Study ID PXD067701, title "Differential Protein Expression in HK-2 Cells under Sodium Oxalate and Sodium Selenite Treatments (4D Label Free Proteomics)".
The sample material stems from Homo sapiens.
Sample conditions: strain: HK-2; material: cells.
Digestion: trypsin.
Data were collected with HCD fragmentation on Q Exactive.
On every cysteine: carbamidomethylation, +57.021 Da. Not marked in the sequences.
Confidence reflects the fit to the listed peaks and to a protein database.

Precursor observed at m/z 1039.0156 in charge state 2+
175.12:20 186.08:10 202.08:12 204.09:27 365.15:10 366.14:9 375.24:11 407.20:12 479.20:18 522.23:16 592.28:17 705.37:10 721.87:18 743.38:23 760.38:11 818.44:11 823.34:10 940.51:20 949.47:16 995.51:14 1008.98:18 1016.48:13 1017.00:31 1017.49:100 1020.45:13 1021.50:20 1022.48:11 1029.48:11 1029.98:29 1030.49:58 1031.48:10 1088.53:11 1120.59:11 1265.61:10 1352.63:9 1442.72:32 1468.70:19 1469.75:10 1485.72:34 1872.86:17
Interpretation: SNYNLPMHK(carb)MINTDLSR - medium, 65%
Marked peaks: y1 (175.12), b2 (202.08), b3 (365.15), y3 (375.24), b4 (479.20), b5 (592.28), y6 (705.37), y12(2+) (743.38), y7 (818.44), y8 (949.47), y16(2+) (995.51), precursor-NH3(2+) (1030.49), y9 (1120.59), b12-H2O (1468.70)